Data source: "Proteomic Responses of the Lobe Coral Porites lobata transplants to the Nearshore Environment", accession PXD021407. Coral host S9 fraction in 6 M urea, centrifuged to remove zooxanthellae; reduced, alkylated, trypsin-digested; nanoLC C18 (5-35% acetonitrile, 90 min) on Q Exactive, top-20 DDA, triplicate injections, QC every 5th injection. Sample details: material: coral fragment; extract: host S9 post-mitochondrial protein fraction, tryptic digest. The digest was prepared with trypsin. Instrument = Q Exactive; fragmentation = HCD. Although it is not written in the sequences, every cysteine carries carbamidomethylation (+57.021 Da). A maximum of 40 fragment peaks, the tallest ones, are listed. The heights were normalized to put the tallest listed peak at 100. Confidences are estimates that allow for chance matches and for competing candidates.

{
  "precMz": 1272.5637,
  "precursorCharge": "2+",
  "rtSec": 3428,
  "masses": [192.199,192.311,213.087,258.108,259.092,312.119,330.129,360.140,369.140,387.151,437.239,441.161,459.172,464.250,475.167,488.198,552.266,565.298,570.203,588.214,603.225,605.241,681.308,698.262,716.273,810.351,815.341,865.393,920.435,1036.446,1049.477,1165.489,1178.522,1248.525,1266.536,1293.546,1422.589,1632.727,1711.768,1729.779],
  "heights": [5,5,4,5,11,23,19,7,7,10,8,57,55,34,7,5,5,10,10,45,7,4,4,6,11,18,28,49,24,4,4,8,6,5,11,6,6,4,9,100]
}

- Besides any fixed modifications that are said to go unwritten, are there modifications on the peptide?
  Yes - acetylation on the N-terminus.

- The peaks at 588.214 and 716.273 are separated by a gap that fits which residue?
  It works out to 128.059, which fits glutamine (Q) (residue mass 128.059).

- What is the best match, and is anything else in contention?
  [Acetyl]-ADTEEQVPPIEDEEPEETPGYK
Chance of being right: 99%

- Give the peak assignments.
  464.250 is y4, 565.298 is y5, 920.435 is y8, 1049.477 is y9, 1178.522 is y10, 1293.546 is y11, 1422.589 is y12, 1632.727 is y14, 1729.779 is y15, 865.393 is y15²⁺, 330.129 is b3, 459.172 is b4, 588.214 is b5, 716.273 is b6, 815.341 is b7, 1711.768 is y15-H2O, 312.119 is b3-H2O, 441.161 is b4-H2O, 570.203 is b5-H2O, 698.262 is b6-H2O, 258.108 is internal EQ, 259.092 is internal EE, 360.140 is internal TEE, 369.140 is internal EEQ-H2O, 387.151 is internal EEQ, 437.239 is internal PPIE, 475.167 is internal DTEE, 488.198 is internal TEEQ, 552.266 is internal PPIED, 681.308 is internal PPIEDE